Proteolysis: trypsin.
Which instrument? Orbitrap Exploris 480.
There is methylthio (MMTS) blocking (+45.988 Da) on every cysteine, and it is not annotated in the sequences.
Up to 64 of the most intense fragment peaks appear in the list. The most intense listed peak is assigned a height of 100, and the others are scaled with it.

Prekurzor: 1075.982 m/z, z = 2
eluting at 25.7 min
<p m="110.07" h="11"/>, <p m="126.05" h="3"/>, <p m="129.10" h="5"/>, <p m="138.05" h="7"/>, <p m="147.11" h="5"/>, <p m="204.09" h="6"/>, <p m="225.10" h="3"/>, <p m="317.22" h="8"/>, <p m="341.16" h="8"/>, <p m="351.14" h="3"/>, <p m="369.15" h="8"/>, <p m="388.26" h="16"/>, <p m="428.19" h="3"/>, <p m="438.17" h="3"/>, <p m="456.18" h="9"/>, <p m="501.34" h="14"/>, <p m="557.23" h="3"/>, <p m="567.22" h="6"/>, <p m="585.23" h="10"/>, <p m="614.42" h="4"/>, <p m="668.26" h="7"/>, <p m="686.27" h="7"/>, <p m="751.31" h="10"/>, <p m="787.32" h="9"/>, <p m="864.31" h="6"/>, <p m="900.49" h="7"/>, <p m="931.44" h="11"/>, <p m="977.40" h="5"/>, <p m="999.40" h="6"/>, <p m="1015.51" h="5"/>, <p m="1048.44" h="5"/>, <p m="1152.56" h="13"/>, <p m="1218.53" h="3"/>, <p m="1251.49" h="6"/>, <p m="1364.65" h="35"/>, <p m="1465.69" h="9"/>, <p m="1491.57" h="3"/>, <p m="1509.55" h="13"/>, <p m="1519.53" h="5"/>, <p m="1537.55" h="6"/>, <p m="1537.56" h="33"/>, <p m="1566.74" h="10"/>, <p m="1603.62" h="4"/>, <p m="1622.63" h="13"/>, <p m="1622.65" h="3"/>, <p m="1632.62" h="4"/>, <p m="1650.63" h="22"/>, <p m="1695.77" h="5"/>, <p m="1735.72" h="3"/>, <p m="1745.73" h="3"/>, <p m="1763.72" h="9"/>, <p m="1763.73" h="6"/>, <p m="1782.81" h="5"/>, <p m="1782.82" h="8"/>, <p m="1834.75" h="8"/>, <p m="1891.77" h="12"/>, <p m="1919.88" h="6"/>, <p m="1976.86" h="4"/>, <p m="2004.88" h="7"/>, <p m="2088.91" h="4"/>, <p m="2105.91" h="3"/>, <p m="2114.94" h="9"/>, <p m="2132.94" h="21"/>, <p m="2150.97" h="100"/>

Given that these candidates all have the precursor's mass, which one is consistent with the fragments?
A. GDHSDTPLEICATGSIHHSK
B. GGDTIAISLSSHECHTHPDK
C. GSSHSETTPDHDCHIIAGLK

C

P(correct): 99%
Annotation: [(110.07, "imm. H"), (129.10, "y1-H2O"), (147.11, "y1"), (225.10, "int(SH)"), (317.22, "y3"), (341.16, "a4"), (351.14, "b4-H2O"), (369.15, "b4"), (388.26, "y4"), (428.19, "a5"), (438.17, "b5-H2O"), (456.18, "b5"), (501.34, "y5"), (557.23, "a6"), (567.22, "b6-H2O"), (585.23, "b6"), (614.42, "y6"), (668.26, "b7-H2O"), (686.27, "b7"), (787.32, "b8"), (900.49, "y8"), (999.40, "b10"), (1015.51, "y9"), (1152.56, "y10"), (1251.49, "b12"), (1364.65, "y12"), (1465.69, "y13"), (1509.55, "a14"), (1519.53, "b14-H2O"), (1537.55, "b14"), (1566.74, "y14"), (1622.63, "a15"), (1632.62, "b15-H2O"), (1650.63, "b15"), (1695.77, "y15"), (1735.72, "a16"), (1763.72, "b16"), (1782.82, "y16"), (1834.75, "b17"), (1891.77, "b18"), (1919.88, "y17"), (2150.97, "parent")]